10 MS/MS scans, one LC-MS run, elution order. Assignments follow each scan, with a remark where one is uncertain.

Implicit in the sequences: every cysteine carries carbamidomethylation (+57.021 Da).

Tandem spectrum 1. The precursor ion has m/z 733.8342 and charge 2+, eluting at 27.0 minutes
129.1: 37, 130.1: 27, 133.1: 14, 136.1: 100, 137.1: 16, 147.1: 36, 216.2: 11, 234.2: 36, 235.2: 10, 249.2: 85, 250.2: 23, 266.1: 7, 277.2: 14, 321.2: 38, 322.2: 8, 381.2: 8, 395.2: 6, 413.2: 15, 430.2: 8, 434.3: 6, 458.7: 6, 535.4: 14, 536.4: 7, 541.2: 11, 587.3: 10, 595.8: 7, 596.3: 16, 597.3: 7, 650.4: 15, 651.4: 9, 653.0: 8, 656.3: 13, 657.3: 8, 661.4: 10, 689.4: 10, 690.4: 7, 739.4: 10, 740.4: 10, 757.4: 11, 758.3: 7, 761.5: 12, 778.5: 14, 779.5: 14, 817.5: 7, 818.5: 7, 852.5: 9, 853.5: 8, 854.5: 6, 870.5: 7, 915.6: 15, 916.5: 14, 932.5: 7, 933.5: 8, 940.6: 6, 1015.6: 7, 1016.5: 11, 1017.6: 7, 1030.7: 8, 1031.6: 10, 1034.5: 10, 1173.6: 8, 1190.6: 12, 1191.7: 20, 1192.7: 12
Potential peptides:
1. YICDHQDTLSSK - 0.99
Annotated peaks: y1 = 147.1; y2 = 234.2; y3 = 321.2; y4 = 434.3; y5 = 535.4; y6 = 650.4; y7 = 778.5; y8 = 915.6; y9 = 1030.7; y10 = 1190.6; y10(2+) = 595.8; b2 = 277.2; b5 = 689.4; b6 = 817.5; b7 = 932.5; y1-H2O = 129.1; y2-H2O = 216.2; y7-NH3 = 761.5; y10-NH3 = 1173.6; b8-H2O = 1015.6; b8-NH3 = 1016.5; a2 = 249.2; a5 = 661.4; b8-NH3 isotope = 1017.6

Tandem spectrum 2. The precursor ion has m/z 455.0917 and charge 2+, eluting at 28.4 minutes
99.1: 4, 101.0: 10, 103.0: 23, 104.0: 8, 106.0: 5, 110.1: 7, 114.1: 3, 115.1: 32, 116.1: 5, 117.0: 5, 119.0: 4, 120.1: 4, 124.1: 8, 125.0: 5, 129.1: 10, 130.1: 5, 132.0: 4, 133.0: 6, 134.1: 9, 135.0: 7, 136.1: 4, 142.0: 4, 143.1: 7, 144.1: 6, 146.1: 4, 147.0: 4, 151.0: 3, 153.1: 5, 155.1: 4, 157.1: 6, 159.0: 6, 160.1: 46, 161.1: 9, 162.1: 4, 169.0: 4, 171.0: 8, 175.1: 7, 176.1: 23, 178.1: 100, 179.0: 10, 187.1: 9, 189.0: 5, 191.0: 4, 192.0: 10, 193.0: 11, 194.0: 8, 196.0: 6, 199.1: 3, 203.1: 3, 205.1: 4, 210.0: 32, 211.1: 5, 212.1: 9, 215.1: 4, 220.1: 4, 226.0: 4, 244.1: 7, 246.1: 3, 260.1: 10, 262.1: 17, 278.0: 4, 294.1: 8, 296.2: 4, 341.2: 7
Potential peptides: unassigned

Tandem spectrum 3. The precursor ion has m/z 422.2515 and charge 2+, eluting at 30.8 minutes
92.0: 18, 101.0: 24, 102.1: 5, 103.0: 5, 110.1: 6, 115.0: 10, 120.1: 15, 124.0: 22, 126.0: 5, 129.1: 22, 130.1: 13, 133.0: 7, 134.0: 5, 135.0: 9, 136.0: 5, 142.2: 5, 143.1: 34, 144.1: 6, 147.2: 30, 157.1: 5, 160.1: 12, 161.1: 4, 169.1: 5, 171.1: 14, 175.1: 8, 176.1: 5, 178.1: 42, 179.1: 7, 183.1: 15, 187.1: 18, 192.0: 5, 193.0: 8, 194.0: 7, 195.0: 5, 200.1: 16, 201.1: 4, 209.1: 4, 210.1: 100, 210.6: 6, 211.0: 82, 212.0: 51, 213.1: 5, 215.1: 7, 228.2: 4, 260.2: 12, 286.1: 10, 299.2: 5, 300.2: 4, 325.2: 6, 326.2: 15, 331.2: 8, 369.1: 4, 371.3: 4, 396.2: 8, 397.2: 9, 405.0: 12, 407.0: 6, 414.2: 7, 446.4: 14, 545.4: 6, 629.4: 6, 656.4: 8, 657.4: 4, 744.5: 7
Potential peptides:
1. VAQVDALK - 0.90
Annotated peaks: y1 = 147.2; y2 = 260.2; y3 = 331.2; y4 = 446.4; y5 = 545.4; y7 = 744.5; b2 = 171.1; b3 = 299.2; y1-H2O = 129.1; y6-NH3 = 656.4; a2 = 143.1; y6-NH3 isotope = 657.4

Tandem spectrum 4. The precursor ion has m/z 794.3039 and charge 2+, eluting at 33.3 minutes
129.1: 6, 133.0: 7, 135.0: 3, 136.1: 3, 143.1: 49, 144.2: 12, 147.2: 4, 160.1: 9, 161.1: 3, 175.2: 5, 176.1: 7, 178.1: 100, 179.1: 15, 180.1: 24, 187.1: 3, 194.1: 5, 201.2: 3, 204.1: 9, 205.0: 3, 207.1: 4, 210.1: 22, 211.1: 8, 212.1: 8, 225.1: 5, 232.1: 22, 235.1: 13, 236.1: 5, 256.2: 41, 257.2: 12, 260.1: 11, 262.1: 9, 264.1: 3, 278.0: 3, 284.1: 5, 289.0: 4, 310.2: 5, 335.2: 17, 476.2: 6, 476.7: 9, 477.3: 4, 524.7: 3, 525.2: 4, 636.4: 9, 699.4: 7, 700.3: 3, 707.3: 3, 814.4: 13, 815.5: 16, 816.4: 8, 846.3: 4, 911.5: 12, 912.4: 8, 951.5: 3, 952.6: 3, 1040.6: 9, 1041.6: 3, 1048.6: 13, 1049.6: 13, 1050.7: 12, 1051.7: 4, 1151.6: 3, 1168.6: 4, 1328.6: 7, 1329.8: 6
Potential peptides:
1. CVCQEGFAGEDCR - 0.90
Annotated peaks: y1 = 175.2; y2 = 335.2; y5 = 636.4; y6 = 707.3; y8 = 911.5; y9 = 1040.6; y10 = 1168.6; y11 = 1328.6; b2 = 260.1; y10-NH3 = 1151.6; a2 = 232.1; y8 isotope = 912.4; y9 isotope = 1041.6; y11 isotope = 1329.8

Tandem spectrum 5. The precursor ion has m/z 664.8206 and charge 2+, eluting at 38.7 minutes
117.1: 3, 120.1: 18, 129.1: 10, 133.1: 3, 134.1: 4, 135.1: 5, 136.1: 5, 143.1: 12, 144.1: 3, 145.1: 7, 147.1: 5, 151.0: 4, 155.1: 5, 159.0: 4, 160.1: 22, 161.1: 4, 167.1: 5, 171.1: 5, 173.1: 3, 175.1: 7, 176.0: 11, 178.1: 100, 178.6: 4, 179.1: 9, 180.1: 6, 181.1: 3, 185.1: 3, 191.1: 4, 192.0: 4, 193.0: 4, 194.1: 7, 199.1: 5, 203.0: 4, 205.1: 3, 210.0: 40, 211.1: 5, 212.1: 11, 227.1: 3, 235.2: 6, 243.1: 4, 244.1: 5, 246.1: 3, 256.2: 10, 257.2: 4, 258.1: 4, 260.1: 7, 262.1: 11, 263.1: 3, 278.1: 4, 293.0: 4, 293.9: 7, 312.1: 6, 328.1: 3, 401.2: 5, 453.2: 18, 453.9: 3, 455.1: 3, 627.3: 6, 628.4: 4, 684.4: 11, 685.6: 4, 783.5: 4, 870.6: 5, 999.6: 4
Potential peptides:
1. DTLESVGPEPER - 0.90
Annotated peaks: y1 = 175.1; y3 = 401.2; y6 = 684.4; y7 = 783.5; y8 = 870.6; y9 = 999.6; b2-H2O = 199.1; b3-H2O = 312.1; y6 isotope = 685.6

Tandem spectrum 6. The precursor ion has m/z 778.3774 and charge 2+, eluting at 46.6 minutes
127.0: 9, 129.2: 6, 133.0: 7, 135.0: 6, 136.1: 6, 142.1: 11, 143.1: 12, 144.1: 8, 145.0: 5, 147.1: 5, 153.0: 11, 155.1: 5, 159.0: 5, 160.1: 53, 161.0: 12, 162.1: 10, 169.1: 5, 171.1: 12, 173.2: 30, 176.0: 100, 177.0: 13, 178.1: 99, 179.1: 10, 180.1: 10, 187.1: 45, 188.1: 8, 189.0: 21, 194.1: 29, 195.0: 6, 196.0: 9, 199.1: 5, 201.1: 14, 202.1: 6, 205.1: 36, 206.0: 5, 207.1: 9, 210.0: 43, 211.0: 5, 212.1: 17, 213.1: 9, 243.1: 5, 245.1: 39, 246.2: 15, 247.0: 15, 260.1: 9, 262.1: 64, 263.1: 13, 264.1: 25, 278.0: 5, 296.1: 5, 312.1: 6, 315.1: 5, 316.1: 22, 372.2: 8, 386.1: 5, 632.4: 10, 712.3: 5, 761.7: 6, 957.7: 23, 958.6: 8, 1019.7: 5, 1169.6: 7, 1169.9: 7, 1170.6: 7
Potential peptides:
1. TVDAPDPVEAGEEVK - 0.90
Annotated peaks: y1 = 147.1; y6 = 632.4; y9 = 957.7; y11 = 1169.6; b2 = 201.1; b3 = 316.1; y1-H2O = 129.2; a2 = 173.2; y9 isotope = 958.6

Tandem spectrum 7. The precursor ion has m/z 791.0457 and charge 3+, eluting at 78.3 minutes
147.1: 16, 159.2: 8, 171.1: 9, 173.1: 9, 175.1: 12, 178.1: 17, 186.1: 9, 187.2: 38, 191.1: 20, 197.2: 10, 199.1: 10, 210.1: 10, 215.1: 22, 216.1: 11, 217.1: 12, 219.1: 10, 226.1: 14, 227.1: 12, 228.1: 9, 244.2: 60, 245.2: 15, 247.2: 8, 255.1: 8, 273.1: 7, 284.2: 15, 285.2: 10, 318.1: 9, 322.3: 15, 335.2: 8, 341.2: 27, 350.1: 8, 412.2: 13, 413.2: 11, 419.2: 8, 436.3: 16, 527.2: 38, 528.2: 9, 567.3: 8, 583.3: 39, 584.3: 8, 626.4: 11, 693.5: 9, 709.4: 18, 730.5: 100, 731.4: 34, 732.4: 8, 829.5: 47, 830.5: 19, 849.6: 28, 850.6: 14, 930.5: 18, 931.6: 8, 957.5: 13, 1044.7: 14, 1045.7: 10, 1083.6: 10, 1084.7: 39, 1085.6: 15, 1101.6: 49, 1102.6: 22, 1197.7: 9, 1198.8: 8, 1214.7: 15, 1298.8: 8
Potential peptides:
1. ITSEPQDADVTLGNTVFFTCR - 0.99
Annotated peaks: y1 = 175.1; y2 = 335.2; y3 = 436.3; y4 = 583.3; y5 = 730.5; y6 = 829.5; y7 = 930.5; y8 = 1044.7; y9 = 1101.6; y10 = 1214.7; b2 = 215.1; b9 = 957.5; y3-NH3 = 419.2; y9-H2O = 1083.6; y11-NH3 = 1298.8; y15-H2O(2+) = 849.6; b2-H2O = 197.2; b3-H2O = 284.2; a2 = 187.2; y4 isotope = 584.3; y5 isotope = 731.4; y6 isotope = 830.5; y7 isotope = 931.6; y8 isotope = 1045.7; y9 isotope = 1102.6

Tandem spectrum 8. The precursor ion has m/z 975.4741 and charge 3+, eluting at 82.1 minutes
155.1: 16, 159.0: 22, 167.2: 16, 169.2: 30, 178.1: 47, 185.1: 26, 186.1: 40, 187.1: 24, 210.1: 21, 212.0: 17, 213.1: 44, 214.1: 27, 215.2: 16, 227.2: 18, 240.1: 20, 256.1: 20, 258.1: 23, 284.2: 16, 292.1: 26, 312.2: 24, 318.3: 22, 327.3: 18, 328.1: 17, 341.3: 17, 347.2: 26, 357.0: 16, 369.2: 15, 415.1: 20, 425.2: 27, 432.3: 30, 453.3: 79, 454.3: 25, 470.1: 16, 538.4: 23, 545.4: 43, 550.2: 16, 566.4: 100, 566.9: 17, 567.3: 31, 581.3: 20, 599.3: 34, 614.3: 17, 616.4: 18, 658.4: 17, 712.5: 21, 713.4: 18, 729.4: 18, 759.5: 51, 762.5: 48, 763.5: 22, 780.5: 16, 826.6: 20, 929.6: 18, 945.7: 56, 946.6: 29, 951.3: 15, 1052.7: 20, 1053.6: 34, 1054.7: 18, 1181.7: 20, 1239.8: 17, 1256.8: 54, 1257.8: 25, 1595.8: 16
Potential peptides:
1. VSEHIPVYQQEDDQPDVWTLLNGNK - 0.99
Annotated peaks: y3 = 318.3; y4 = 432.3; y5 = 545.4; y6 = 658.4; y7 = 759.5; y8 = 945.7; y11 = 1256.8; b4 = 453.3; b4(2+) = 227.2; b5 = 566.4; b7 = 762.5; b9 = 1053.6; b10 = 1181.7; y11-NH3 = 1239.8; b2-H2O = 169.2; a4 = 425.2; a5 = 538.4; b4 isotope = 454.3; b7 isotope = 763.5; y8 isotope = 946.6; b9 isotope = 1054.7; y11 isotope = 1257.8

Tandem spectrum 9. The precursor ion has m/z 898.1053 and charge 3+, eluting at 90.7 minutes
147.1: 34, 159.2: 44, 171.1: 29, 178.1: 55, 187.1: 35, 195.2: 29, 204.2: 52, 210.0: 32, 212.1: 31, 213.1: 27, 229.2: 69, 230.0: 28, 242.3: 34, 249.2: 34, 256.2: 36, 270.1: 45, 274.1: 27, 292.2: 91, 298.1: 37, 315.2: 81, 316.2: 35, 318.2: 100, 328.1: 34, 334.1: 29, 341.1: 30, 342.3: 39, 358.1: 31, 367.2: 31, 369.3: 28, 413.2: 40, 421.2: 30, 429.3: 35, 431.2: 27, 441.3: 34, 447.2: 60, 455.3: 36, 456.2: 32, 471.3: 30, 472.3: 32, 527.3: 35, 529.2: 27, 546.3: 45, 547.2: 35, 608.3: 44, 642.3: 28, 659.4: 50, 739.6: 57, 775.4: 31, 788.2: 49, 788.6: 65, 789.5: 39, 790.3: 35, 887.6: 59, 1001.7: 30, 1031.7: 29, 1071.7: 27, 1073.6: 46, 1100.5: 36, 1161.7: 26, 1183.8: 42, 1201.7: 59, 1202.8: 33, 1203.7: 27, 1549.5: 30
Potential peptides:
1. SGFEPASLKEEMGEEAIVELVENGK - 0.99
Annotated peaks: y1 = 147.1; y2 = 204.2; y3 = 318.2; y4 = 447.2; y5 = 546.3; y6 = 659.4; y7 = 788.6; y8 = 887.6; y10 = 1071.7; b3 = 292.2; b4 = 421.2; y5-NH3 = 529.2; y6-NH3 = 642.3; b3-H2O = 274.1

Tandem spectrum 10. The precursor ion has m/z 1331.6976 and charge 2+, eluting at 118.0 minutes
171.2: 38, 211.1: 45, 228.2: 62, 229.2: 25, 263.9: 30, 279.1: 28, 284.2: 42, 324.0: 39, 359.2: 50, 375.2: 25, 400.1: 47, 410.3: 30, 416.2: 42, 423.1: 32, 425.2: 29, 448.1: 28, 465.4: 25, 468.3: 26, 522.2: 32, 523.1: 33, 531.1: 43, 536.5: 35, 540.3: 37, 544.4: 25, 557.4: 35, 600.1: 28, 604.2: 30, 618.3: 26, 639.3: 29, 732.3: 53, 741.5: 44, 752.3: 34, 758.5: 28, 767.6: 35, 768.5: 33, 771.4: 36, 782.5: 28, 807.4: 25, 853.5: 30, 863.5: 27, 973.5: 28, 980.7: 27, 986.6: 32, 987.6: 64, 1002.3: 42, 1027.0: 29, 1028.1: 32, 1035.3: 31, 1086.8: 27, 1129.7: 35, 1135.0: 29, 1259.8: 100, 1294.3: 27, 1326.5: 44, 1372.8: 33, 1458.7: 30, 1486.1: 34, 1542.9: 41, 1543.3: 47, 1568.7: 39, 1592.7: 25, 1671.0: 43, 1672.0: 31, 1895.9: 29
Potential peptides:
1. YCVQLSQIQGLISSVEEQLAQLR - 0.90
Annotated peaks: y3 = 416.2; y8 = 986.6; y11 = 1259.8; y12 = 1372.8; y13 = 1486.1; y14 = 1542.9; y15 = 1671.0; b2 = 324.0; b3 = 423.1; y15 isotope = 1672.0

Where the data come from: Digested with trypsin. Fragmentation technique: HCD. MS2 resolution: low (0.5 m/z tolerance).